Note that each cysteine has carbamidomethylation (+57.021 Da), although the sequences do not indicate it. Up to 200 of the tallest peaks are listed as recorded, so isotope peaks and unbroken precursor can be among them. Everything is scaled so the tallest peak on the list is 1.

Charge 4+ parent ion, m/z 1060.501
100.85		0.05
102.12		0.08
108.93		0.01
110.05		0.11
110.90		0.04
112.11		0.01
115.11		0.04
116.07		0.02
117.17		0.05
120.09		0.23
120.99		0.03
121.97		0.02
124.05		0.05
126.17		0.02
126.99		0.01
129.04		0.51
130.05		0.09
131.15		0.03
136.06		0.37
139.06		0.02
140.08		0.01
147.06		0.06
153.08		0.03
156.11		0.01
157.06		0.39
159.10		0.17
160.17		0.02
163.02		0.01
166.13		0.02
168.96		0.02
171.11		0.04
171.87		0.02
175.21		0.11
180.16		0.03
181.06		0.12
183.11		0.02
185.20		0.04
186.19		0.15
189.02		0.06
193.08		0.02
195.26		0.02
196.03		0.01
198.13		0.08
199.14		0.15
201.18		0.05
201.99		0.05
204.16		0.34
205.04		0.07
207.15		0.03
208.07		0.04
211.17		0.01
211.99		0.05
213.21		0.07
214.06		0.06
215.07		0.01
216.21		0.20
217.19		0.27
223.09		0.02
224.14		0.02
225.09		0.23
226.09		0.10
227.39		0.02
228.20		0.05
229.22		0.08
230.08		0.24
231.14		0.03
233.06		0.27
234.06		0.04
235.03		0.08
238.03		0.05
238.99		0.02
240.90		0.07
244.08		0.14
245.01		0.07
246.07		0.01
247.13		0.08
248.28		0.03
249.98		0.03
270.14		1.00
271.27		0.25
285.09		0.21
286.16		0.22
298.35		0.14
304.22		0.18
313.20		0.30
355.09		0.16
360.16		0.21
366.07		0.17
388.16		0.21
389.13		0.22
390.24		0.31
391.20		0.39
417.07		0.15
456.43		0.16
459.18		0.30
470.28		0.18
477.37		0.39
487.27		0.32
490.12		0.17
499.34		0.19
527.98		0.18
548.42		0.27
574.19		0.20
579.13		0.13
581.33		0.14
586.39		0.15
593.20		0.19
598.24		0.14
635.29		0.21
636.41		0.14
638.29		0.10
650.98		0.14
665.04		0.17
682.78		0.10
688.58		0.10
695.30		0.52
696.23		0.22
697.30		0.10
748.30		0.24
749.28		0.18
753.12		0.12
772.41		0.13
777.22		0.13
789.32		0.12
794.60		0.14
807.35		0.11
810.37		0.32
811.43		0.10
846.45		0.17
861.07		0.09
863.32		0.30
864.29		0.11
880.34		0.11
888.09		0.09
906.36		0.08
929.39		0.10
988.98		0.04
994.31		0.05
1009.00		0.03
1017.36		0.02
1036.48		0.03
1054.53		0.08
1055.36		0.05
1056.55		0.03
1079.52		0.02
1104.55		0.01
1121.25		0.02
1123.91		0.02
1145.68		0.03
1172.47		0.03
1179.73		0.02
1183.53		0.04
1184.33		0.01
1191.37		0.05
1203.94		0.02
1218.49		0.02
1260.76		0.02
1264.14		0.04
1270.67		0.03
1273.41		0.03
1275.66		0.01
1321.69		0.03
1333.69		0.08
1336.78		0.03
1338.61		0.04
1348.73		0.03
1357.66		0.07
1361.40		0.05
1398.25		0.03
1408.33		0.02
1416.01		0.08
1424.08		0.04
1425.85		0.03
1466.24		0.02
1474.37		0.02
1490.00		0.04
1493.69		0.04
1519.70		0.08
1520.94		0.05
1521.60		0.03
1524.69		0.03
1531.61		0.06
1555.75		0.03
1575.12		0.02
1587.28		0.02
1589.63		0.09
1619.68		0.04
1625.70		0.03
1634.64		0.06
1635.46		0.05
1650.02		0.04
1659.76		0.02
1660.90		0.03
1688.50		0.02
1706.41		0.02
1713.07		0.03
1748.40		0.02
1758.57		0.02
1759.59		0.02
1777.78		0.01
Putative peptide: GVLFSSSEVSADNVQSSYPQSANHLDYSSKPFDFASSVGK (high)
Chemical formula: C186H276N48O66
Cleavages seen: 14 of 39
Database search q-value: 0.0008
Observed mass: 4237.975 Da
Order taken from the database: G1-V2, F4-E8, S10-D26, Y27-S28, S29-K30, P31-F32, S37-V38
What each peak is:
* 110.05 = immonium H
* 120.09 = immonium F
* 129.04 = a2 or y1-H2O
* 136.06 = immonium Y
* 147.06 = y1
* 157.06 = b2
* 186.19 = y2-H2O
* 204.16 = y2
* 270.14 = b3
* 285.09 = y3-H2O
* 286.16 = y3-NH3
* 390.24 = y4
* 477.37 = y5
* 527.98 = y10^2
* 548.42 = y6
* 635.29 = y12^2
* 695.30 = y7
* 696.23 = y7 iso1
* 807.35 = b8
* 810.37 = y8
* 811.43 = y8 iso1
* 906.36 = b9
* 1054.53 = y10
* 1055.36 = y10 iso1
* 1338.61 = y13-H2O
* 1519.70 = y14
* 1589.63 = b16-H2O

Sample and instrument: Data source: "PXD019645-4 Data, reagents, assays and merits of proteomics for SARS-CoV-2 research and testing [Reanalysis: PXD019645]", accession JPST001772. Protein cleavage by trypsin. Tandem mass spectra were obtained on Orbitrap Fusion Lumos. Fragment masses are of low resolution, good to about 0.5 m/z.